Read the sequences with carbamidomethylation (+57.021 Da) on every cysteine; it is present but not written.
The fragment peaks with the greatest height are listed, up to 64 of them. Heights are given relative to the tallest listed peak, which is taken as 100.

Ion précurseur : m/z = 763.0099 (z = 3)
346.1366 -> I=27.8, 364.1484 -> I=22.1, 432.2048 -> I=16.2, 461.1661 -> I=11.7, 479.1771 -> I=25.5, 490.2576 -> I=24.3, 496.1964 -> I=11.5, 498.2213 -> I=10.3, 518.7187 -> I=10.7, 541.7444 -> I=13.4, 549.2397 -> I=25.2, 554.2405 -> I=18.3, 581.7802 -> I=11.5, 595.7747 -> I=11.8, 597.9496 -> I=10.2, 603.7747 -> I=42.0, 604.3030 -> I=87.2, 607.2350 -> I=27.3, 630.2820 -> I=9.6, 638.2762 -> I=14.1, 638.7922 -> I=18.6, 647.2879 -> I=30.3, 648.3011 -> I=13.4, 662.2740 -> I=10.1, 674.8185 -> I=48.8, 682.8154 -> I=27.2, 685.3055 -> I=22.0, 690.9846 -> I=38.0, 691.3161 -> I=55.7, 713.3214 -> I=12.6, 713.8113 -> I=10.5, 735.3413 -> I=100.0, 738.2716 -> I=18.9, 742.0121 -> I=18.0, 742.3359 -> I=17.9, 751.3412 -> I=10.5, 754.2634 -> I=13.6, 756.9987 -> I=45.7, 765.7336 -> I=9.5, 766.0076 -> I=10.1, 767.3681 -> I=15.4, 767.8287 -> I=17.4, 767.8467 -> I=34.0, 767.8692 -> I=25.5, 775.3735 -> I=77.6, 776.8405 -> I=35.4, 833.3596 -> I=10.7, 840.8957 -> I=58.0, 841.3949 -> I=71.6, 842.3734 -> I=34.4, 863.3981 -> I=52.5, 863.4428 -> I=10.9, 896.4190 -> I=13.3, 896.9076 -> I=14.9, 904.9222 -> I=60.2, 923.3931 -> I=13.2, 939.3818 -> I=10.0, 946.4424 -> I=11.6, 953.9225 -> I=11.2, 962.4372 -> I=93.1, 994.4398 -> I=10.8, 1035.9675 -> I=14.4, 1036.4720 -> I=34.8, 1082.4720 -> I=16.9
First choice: DTFDQM(ox)GKPAVSMQMNSQGAK [95%]
PTMs: oxidation on M6
Formula: C93H151N27O34S3
Precursor mass error: -0.0 ppm
Share of listed intensity explained: 70%
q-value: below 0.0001
Protein: Multifunctional fusion protein (secD, A0ABY0LKE6)
Location: 392-412
Explained peaks: {"346.1366": "b3-H2O", "364.1484": "b3", "432.2048": "y8^2", "461.1661": "b4-H2O", "479.1771": "b4", "490.2576": "y5", "518.7187": "b9^2", "554.2405": "b10^2", "603.7747": "b11^2", "604.3030": "y6", "607.2350": "b5", "638.2762": "b12-H2O^2", "647.2879": "b12^2", "674.8185": "y13^2", "690.9846": "y19^3", "691.3161": "y19^3 13C", "735.3413": "y7", "754.2634": "b6", "756.9987": "precursor-H2O^3", "767.3681": "y15^2", "767.8287": "b14-H2O^2", "767.8692": "y15^2 13C", "776.8405": "b14^2", "833.3596": "b15-H2O^2", "840.8957": "y16^2", "841.3949": "y16^2 13C", "863.3981": "y8", "896.4190": "y17-NH3^2", "904.9222": "y17^2", "939.3818": "b8", "953.9225": "y18-NH3^2", "962.4372": "y18^2", "994.4398": "y9", "1035.9675": "y19^2", "1036.4720": "y19^2 13C"}

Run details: The sample analysed here came from Flavobacterium sp. F52. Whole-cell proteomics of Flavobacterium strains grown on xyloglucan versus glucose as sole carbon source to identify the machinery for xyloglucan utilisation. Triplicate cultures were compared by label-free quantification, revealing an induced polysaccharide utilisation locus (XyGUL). Experimental condition: material: whole cells; medium: minimal A medium with glucose. Protease: trypsin. Acquisition was done on Orbitrap Fusion.